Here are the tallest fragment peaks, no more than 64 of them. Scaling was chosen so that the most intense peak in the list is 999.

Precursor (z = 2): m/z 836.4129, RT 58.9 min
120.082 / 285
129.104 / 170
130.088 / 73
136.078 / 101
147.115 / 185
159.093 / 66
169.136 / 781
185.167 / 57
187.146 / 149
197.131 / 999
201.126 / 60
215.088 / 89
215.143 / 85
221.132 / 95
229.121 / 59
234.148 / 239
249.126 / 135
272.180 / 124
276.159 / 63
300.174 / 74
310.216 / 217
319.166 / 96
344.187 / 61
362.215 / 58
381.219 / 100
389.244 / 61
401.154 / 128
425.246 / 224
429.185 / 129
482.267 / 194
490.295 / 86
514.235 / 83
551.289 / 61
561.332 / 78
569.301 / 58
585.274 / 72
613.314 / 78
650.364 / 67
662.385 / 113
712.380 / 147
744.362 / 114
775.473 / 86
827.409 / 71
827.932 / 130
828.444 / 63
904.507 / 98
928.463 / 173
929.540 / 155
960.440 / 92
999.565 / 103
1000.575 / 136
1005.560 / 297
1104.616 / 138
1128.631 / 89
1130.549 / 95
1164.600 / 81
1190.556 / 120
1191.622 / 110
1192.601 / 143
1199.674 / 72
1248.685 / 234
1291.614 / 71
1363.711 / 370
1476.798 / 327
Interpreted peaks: 147.115 y1 +K, 234.148 y2 +S, 381.219 y3 +F, 482.267 y4 +T, 744.362 y6 +FD, 960.440 y8 +TD, 1130.549 y10 +AV, 429.185 b4, 712.380 b7 +IAV, 928.463 b9 +TD, 1190.556 b11 +FD, 1291.614 b12 +T, 129.104 y1-H2O, 130.088 y1-NH3, 613.314 y11-H2O(2+), 197.131 b2-CH4SO, 827.409 precursor-H2O(2+), 120.082 imm. F
Peptide candidates:
#1 M(+15.99)LAD(-18.01)IAVTDFDTFSK | good
Mods: oxidation on M1 and dehydration on D4; Elemental formula: C75H114N16O25S; Mass error: +15.0 ppm; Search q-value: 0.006; Protein match: Large ribosomal subunit protein bL20 (rplT, A0AB35FYJ0); Neutral mass: 1670.811 Da; Residues the ladder does not order: M1-D4, A6-V7, T8-D9, F10-D11

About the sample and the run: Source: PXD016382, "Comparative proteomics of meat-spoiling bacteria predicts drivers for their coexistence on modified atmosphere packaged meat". Sample details: material: bacterial cells; medium: meat simulation medium; time: exponential growth phase. Proteolytic enzyme: trypsin. Mass spectrometer: Q Exactive HF-X. Fragmentation method: HCD.